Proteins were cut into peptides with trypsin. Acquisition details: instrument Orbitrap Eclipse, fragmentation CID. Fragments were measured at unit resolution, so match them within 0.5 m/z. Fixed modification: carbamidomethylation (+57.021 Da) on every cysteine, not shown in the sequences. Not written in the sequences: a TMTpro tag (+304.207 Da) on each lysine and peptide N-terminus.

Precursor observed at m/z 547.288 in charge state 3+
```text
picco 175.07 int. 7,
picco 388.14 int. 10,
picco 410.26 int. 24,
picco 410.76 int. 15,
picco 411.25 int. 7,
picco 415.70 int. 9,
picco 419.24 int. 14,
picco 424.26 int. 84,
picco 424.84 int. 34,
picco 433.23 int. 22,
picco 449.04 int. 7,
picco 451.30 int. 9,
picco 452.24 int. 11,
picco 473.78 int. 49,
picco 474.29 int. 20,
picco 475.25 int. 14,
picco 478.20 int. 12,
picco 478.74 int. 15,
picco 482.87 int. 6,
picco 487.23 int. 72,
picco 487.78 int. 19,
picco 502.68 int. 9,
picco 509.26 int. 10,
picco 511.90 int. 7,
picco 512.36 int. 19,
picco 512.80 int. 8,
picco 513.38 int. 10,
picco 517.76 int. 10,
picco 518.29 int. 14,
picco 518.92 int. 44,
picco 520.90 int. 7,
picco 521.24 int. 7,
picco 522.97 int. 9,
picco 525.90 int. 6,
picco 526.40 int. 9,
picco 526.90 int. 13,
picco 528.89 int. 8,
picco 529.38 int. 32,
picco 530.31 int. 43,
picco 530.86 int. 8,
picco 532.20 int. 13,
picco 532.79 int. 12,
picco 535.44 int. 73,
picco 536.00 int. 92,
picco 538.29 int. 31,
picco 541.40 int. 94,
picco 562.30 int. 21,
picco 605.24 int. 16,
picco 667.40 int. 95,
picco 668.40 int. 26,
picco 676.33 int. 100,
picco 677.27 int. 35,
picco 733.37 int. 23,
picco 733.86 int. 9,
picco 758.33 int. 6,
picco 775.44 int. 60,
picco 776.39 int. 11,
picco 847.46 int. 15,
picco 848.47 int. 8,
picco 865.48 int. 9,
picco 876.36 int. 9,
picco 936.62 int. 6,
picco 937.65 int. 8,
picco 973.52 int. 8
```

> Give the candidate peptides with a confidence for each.
FTNPTVNSYHR
Probability: 0.99

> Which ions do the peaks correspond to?
y1 175.07
y6^2+ 388.14
a1 or b5-H2O^2+ 424.26
b5^2+ 433.23
b1 452.24
b6-H2O^2+ 473.78
b6^2+ 482.87
y8^2+ 487.23
b7-H2O^2+ 530.86
b2-H2O or y9-H2O^2+ 535.44
parent-H2O^3+ 541.40
y4 562.30
b3 667.40
b3 isotope 668.40
y5 676.33
y5 isotope 677.27
b10^2+ 733.37
y6-NH3 758.33
y6 775.44
y6 isotope 776.39
b5-H2O 847.46
b5 865.48
y7 876.36
y8 973.52

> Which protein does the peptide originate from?
Glutamine synthetase (KY5_2186, A0A291Q6Z0), residues 311 to 321; the same sequence is also encoded elsewhere (other genes: 1).